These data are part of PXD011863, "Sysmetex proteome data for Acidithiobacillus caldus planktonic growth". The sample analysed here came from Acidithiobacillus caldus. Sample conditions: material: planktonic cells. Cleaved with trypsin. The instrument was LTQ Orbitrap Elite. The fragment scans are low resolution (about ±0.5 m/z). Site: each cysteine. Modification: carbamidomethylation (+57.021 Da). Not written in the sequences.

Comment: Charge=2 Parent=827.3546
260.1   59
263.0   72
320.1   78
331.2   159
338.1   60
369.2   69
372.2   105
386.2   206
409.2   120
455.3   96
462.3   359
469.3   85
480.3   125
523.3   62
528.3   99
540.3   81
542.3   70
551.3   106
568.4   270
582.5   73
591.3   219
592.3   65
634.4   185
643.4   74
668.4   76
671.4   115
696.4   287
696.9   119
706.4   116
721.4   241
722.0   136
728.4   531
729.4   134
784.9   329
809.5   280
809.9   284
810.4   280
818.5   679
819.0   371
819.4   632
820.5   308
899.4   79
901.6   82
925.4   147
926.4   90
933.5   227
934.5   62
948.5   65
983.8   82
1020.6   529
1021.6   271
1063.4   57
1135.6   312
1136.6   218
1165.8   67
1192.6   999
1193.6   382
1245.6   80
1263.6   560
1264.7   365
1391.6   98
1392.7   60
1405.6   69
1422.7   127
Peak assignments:
y11+ 1192.6
parent-H2O++ 818.5
y12+ 1263.6
y9+ 1020.6
y11+ isotope 1193.6
y12+ isotope 1264.7
b5+ or y4+ 462.3
y10+ 1135.6
y14++ 696.4
y9+ isotope 1021.6
y10++ 568.4
b8+ 721.4
y8+ 933.5
y5+ 591.3
y10+ isotope 1136.6
b7+ 634.4
y3+ 331.2
b14+ 1422.7
y6+ 706.4
y14+ 1391.6
y12-H2O+ 1245.6
b3+ 320.1
b2+ 263.0
b14-NH3+ 1405.6
y5+ isotope 592.3
b10+ 948.5
y8+ isotope 934.5
y14+ isotope 1392.7
b11+ 1063.4
Candidate: MMGAAGDSLNDEMVGR
Assignment confidence: very strong
Precursor mass error: -0.6 ppm | Explained intensity: 56% | Bond coverage: 11 of 15 | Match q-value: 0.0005 | From protein: DUF1641 domain-containing protein (BAE27_14015, A0A1E7YJI9) | Location: 98-113 | Neutral mass: 1652.695 Da